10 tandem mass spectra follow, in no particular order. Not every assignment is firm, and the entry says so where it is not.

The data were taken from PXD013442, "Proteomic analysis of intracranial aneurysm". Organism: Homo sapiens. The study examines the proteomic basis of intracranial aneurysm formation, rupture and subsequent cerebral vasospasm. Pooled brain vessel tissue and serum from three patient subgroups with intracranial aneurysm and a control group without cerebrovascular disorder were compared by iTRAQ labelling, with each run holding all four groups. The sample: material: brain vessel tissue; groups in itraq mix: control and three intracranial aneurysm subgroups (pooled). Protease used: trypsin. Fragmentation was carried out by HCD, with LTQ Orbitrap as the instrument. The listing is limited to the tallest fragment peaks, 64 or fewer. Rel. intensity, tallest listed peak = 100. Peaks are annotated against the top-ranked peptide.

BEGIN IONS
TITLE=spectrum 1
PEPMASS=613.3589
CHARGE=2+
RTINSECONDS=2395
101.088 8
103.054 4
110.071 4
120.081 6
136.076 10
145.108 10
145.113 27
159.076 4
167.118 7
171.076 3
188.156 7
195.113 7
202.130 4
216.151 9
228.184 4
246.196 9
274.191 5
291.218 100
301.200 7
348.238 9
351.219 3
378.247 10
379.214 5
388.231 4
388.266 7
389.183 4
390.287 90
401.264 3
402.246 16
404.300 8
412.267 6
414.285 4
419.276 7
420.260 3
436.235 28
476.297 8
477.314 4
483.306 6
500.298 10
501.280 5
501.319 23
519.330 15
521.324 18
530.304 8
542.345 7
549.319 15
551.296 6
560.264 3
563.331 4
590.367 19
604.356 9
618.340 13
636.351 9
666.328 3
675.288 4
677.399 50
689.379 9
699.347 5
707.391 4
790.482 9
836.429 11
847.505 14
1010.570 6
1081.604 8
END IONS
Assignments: y1 +K(itraq4) (291.218) | y2 +V (390.287) | y3 +E (519.330) | y4 +A (590.367) | y5 +S (677.399) | y6 +L (790.482) | y7 +G (847.505) | y8 +Y (1010.570) | b1 +(itraq4)-A (216.151) | b2 +Y (379.214) | b3 +G (436.235) | b4 +L (549.319) | b5 +S (636.351) | b6 +A (707.391) | b7 +E (836.429) | y1-17 (274.191) | y3-18 (501.319) | b5-18 (618.340) | b6-18 (689.379) | a1 (188.156) | a2 (351.219) | a4 (521.324) | parent-18^2+ (604.356) | int(SA) (159.076) | imm Y (136.076)
Best candidate: (itraq4)-AYGLSAEVK(itraq4) (confidence 90%)

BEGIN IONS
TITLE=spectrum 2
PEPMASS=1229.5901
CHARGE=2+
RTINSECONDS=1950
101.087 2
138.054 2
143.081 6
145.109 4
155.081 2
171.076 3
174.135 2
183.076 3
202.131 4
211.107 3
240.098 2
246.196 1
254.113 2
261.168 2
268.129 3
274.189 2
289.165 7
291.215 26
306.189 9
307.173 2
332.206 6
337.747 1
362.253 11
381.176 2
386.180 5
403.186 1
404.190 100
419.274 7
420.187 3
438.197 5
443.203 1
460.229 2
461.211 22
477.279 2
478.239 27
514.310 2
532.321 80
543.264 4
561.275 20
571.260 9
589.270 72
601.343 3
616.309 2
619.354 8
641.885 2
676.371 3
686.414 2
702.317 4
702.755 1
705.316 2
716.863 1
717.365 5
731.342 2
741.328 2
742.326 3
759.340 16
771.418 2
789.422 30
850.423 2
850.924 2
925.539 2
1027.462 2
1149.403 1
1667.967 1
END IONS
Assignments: y1 +K(itraq4) (291.215) | y2 +A (362.253) | y3 +G (419.274) | y4 +P(ox) (532.321) | y5 +S (619.354) | y6 +G (676.371) | y7 +P(ox) (789.422) | y14^2+ (716.863) | y17^2+ +PP(ox)G (850.423) | b1 +(itraq4)-G (202.131) | b2 +S (289.165) | b3 +D (404.190) | b4 +G (461.211) | b5 +Q (589.270) | b6 +P(ox) (702.317) | b7 +G (759.340) | y1-17 (274.189) | y4-18 (514.310) | y5-18 (601.343) | y7-18 (771.418) | b3-18 (386.180) | b4-18 (443.203) | b5-18 (571.260) | b7-18 (741.328) | a1 (174.135) | a2 (261.168) | a5 (561.275) | a7 (731.342) | int(P(ox)G-28) (143.081) | int(GP) (155.081) | int(P(ox)G) (171.076) | int(PP(ox)) (211.107) | int(P(ox)GP) (268.129) | int(P(ox)GPP(ox)) (381.176) | int(P(ox)GPP(ox)G) (438.197) | tag ion (145.109) | y17^2+ iso1 (850.924)
Best candidate: (itraq4)-GSDGQP(ox)GPP(ox)GPP(ox)GTAGFP(ox)GSP(ox)GAK(itraq4) (confidence 65%)

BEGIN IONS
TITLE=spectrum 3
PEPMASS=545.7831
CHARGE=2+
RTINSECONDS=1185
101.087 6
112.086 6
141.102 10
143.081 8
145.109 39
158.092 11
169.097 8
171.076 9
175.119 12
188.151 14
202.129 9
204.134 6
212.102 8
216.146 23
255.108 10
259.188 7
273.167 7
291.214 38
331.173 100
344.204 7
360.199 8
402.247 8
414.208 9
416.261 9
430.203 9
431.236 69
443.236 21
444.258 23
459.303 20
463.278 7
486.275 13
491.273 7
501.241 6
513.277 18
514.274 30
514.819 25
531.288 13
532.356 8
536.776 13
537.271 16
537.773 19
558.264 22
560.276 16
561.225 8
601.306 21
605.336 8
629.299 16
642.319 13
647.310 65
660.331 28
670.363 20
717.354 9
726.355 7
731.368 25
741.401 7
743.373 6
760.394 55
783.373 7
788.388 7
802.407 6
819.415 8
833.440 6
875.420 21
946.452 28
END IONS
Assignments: y1 +R (175.119) | y3 +AN (360.199) | y4 +A (431.236) | y5 +E (560.276) | y6 +S (647.310) | y7 +L (760.394) | y8 +D (875.420) | b1 +(itraq4)-A (216.146) | b2 +D (331.173) | b3 +L (444.258) | b4 +S (531.288) | b5 +E (660.331) | b6 +A (731.368) | b7 +A (802.407) | y1-17 (158.092) | y4-17 (414.208) | y6-18 (629.299) | y7-17 (743.373) | b4-18 (513.277) | b5-18 (642.319) | a1 (188.151) | a3 (416.261) | parent-18^2+ (536.776) | parent-17^2+ (537.271) | int(AA) (143.081) | imm R-17 (112.086) | tag ion (145.109) | parent-17^2+ iso1 (537.773)
Best candidate: (itraq4)-ADLSEAANR (confidence 99%)

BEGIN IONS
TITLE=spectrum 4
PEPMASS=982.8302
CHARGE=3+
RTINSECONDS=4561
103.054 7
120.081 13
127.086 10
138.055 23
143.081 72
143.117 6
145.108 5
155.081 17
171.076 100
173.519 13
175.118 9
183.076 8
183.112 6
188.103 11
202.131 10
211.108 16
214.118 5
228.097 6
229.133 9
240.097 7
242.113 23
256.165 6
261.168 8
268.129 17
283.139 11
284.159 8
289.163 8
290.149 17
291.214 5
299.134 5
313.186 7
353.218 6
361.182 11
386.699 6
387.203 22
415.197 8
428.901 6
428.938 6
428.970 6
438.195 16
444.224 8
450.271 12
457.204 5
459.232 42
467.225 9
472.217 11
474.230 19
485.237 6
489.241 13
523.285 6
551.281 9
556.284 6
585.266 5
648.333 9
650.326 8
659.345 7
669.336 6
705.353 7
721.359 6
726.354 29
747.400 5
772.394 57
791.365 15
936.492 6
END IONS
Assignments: y1 +R (175.118) | y3 +GE (361.182) | y4 +Q (489.241) | y6 +GL (659.345) | y7 +P(ox) (772.394) | y7^2+ (386.699) | b1 +(itraq4)-G (202.131) | b2 +S (289.163) | b4 +P(ox)G (459.232) | b5 +P (556.284) | b6 +P(ox) (669.336) | b7 +G (726.354) | b9 +PI (936.492) | y4-17 (472.217) | y15-17^2+ (705.353) | a2 (261.168) | int(P(ox)GA) (242.113) | int(P(ox)GP) (268.129) | int(P(ox)GL) (284.159) | int(PP(ox)GF) (415.197) | int(P(ox)GPP(ox)G) (438.195) | int(P(ox)GAVGS) (485.237) | int(PP(ox)GFP(ox)G) (585.266) | imm F (120.081) | tag ion (145.108)
Best candidate: (itraq4)-GSP(ox)GPP(ox)GPIGPP(ox)GFP(ox)GAVGSP(ox)GLP(ox)GLQGER (confidence 30%)

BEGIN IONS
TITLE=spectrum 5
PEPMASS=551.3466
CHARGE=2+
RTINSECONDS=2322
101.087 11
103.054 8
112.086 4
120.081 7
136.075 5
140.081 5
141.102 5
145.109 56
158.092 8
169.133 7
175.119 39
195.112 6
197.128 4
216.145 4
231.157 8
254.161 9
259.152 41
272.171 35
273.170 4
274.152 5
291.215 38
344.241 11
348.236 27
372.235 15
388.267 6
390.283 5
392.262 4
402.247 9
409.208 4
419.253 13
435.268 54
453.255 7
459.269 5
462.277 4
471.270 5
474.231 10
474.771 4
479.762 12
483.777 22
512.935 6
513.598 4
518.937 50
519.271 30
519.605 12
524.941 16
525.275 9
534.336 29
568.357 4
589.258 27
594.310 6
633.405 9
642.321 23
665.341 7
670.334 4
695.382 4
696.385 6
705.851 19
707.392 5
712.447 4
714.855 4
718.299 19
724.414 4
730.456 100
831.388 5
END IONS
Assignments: y1 +K(itraq4) (291.215) | y2 +G (348.236) | y3 +S (435.268) | y4 +V (534.336) | y5 +V (633.405) | y6 +P (730.456) | b1 +(itraq4)-N (259.152) | b2 +I (372.235) | b4 +PV (568.357) | y6-18 (712.447) | a1 (231.157) | a2 (344.241) | tag ion (145.109)
Best candidate: (itraq4)-NIPVVSGK(itraq4) (confidence 99%)

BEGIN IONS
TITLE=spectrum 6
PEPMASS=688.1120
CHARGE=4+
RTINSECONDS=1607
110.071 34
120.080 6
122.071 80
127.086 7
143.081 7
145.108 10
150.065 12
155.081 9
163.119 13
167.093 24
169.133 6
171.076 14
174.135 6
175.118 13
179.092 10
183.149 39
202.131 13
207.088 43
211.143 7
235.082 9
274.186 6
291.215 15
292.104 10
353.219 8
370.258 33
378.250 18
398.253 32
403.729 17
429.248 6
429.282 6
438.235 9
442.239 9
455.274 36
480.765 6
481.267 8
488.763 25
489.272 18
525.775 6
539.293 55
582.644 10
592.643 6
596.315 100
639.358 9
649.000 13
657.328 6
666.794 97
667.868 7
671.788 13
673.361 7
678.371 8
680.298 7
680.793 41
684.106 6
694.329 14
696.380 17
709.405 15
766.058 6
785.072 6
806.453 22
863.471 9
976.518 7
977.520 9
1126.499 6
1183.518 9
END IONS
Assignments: y1 +R (175.118) | y4 +P(ox)GP (442.239) | y5 +P (539.293) | y6 +G (596.315) | y7 +I (709.405) | y8 +P (806.453) | y8^2+ (403.729) | y9 +G (863.471) | y10 +P(ox) (976.518) | y10^2+ (488.763) | b1 +(itraq4)-G (202.131) | b3 +PV (398.253) | b4 +G (455.274) | b6 +PS (639.358) | b7 +G (696.380) | b12^2+ (667.868) | b7-18 (678.371) | a1 (174.135) | a3 (370.258) | int(GP-28) (127.086) | int(P(ox)G-28) (143.081) | int(GP) (155.081) | int(P(ox)G) (171.076) | int(PI-28) (183.149) | int(PI) (211.143) | int(PVGPS) (438.235) | imm H (110.071) | tag ion (145.108)
Best candidate: (itraq4)-GPVGPSGPPGK(itraq4)DGTSGHP(ox)GPIGPP(ox)GPR (confidence 70%)

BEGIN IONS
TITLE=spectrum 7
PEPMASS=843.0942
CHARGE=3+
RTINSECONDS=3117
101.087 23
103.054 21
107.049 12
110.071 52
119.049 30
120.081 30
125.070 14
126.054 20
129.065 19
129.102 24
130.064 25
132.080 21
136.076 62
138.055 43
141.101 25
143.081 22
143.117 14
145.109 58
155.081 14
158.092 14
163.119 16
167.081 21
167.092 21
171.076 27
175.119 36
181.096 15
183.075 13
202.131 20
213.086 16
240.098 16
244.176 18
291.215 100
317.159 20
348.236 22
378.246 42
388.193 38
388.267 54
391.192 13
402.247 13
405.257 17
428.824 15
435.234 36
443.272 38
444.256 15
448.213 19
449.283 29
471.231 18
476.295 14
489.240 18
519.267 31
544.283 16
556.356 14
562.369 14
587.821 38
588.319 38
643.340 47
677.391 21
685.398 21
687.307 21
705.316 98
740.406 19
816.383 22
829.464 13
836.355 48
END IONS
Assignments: y1 +R (175.119) | y3 +PY (435.234) | y9^2+ (587.821) | b1 +(itraq4)-G (202.131) | b3 +GE (388.193) | b4 +T (489.240) | b6 +SE (705.316) | b7 +M (836.355) | y1-17 (158.092) | y10-17^2+ (643.340) | b4-18 (471.231) | b6-18 (687.307) | int(SVK(itraq4)P) (556.356) | int(PD(-h2o)SSVK(itraq4)) (740.406) | imm Y (136.076) | tag ion (145.109) | y9^2+ iso1 (588.319)
Best candidate: (itraq4)-GGETSEMYLIQPD(-h2o)SSVK(itraq4)PYR (confidence 20%); else (itraq4)-GGETSEMYLIQPDS(-h2o)SVK(itraq4)PYR (confidence 10%); else (itraq4)-GGETSEMYLIQPDSS(-h2o)VK(itraq4)PYR (confidence 10%)
The site of the modification is ambiguous.

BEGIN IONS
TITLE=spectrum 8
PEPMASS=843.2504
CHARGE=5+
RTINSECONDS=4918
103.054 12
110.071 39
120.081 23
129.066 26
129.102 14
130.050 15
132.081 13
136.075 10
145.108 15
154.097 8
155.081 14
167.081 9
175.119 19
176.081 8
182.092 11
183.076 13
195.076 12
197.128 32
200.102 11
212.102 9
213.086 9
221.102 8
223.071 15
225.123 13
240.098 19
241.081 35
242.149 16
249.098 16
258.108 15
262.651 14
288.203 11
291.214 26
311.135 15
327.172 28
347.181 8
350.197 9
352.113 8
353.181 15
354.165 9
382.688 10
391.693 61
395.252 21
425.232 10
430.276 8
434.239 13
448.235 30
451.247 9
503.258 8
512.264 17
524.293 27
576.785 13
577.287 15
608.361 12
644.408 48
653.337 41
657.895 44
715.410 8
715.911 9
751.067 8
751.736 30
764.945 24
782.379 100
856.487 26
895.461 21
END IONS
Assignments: y1 +R (175.119) | y2 +L (288.203) | y4 +AA (430.276) | y6 +LT (644.408) | y8 +PD (856.487) | y10^2+ +SK(itraq4) (608.361) | y11^2+ +V (657.895) | y12^2+ +D (715.410) | y13^2+ +V (764.945) | b2 +(itraq4)-LH (395.252) | b3 +E (524.293) | b3^2+ (262.651) | b4 +E (653.337) | b4^2+ (327.172) | b5 +E (782.379) | b5^2+ (391.693) | b6 +I (895.461) | b6^2+ (448.235) | b7^2+ +Q (512.264) | b8^2+ +E (576.785) | b5-18^2+ (382.688) | b7-18^2+ (503.258) | int(QA) (200.102) | int(PD) (213.086) | int(QE-18) (240.098) | int(IQ) (242.149) | int(QE) (258.108) | imm H (110.071) | tag ion (145.108) | b8^2+ iso1 (577.287) | y12^2+ iso1 (715.911)
Best candidate: (itraq4)-LHEEEIQELQAQIQEQHVQIDVDVSK(itraq4)PDLTAALR via the M+1 peak (confidence 85%)

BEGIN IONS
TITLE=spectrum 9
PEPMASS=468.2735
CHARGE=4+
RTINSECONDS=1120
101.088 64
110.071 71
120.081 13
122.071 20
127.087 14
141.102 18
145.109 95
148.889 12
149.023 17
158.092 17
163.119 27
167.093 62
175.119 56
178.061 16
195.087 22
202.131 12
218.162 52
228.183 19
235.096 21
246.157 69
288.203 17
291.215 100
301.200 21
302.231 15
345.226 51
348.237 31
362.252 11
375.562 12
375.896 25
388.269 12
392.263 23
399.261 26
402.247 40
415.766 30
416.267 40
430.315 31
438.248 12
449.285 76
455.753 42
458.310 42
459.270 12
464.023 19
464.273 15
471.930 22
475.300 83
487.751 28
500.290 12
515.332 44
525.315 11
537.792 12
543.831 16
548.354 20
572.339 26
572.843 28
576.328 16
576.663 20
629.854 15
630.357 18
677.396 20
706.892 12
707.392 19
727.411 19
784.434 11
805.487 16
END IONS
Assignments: y1 +K(itraq4) (291.215) | y2 +T (392.263) | y4 +E(cam)V (677.396) | y5^2+ +K(itraq4) (475.300) | y6^2+ +H (543.831) | y7^2+ +G (572.339) | y8^2+ +D (629.854) | y10^2+ +GP (706.892) | b1 +(itraq4)-T (246.157) | b2 +V (345.226) | b3 +I (458.310) | b4 +G (515.332) | b6 +PD (727.411) | b7 +G (784.434) | a1 (218.162) | a3 (430.315) | imm H (110.071) | tag ion (145.109) | y7^2+ iso1 (572.843) | y8^2+ iso1 (630.357) | y10^2+ iso1 (707.392)
Best candidate: (itraq4)-TVIGPDGHK(itraq4)E(cam)VTK(itraq4) (confidence 30%)

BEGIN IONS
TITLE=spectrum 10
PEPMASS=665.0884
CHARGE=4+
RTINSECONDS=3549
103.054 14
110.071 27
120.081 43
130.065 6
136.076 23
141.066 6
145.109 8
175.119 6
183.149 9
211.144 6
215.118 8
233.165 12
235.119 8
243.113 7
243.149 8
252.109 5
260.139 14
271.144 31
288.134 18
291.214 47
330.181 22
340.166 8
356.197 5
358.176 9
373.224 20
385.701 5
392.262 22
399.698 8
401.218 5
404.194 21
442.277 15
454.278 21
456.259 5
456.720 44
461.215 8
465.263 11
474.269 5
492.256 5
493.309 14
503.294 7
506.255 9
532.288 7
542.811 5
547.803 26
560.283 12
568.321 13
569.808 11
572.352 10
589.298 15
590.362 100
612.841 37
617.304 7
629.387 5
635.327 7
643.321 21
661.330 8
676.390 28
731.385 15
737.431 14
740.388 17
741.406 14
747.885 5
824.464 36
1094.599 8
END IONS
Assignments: y1 +R (175.119) | y5^3+ (215.118) | y6 +P (740.388) | b3 +(itraq4)-SGD (404.194) | b4 +G (461.215) | b5 +V (560.283) | b6 +T (661.330) | b7^2+ +H (399.698) | b8^2+ +N (456.720) | b9^2+ +V (506.255) | y4-64 (442.277) | y6-64 (676.390) | b6-18 (643.321) | a5 (532.288) | imm H (110.071) | imm Y (136.076) | tag ion (145.109)
Best candidate: (itraq4)-SGDGVTHNVPIYEGYALPHAIM(ox)R (confidence 70%); else (itraq4)-SGDGVTHNVPIYEGYALP(ox)HAIMR (confidence 15%)
The site of the modification is ambiguous.